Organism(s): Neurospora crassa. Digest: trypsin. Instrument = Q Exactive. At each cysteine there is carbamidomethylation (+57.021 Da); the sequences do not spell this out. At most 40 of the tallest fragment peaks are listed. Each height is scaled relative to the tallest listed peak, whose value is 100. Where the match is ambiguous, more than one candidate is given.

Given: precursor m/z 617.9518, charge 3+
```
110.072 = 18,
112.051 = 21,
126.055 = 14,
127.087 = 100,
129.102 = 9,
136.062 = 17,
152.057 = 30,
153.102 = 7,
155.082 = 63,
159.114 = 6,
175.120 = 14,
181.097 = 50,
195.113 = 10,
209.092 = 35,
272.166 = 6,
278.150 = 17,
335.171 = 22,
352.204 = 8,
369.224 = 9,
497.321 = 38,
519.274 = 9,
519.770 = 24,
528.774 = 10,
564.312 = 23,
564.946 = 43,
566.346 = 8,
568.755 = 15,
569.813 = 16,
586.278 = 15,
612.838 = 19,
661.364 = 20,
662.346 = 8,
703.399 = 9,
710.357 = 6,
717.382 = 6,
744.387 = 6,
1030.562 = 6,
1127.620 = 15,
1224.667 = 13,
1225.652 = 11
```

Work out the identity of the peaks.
[(497.321, "y4"), (710.357, "y12^2"), (155.082, "b2"), (129.102, "y1-H2O"), (566.346, "y5-H3PO4"), (703.399, "y6-H3PO4"), (352.204, "y6-H3PO4^2"), (1030.562, "y9-H3PO4"), (1127.620, "y10-H3PO4"), (564.312, "y10-H3PO4^2"), (1224.667, "y11-H3PO4"), (612.838, "y11-H3PO4^2"), (661.364, "y12-H3PO4^2"), (335.171, "b4-H3PO4"), (127.087, "a2"), (195.113, "int PP"), (110.072, "imm H")]

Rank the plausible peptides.
GPPT[Phospho]PPPPVMHS[Phospho]PPRK [99%]